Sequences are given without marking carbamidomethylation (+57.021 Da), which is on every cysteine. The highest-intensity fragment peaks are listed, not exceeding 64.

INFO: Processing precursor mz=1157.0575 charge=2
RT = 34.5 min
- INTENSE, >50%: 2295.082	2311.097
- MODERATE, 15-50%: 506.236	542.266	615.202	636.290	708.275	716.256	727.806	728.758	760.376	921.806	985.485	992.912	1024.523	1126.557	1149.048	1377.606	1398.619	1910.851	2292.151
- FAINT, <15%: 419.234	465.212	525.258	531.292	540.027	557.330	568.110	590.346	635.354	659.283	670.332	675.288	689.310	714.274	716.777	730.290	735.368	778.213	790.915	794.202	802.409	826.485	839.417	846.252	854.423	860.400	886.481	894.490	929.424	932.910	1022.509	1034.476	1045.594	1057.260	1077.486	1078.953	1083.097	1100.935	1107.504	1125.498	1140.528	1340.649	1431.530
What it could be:
  TDLASAEATNTLDQFVSDSATR (prob. 0.60)
  something unlisted (prob. 0.40)
Precursor neutral mass: 2312.100 Da
Fragment ions: y6 at 636.290, y12(2+) at 670.332, y7 at 735.368, b9 at 860.400, y10-H2O at 1107.504, y10 at 1125.498

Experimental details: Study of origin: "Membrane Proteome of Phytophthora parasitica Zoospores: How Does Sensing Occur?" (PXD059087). Material from Phytophthora nicotianae was analysed. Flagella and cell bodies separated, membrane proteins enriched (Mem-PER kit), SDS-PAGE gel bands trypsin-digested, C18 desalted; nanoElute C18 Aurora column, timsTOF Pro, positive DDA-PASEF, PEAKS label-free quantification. Experimental condition: material: zoospore flagella membrane fraction; time: zoospore stage; medium: V8 liquid medium, then 2% water agar for 7 days, zoospores released in water; extract: membrane-enriched (Mem-PER), SDS-PAGE gel band in-gel tryptic digest. The protease used was trypsin. Mass spectrometer used: timsTOF Pro.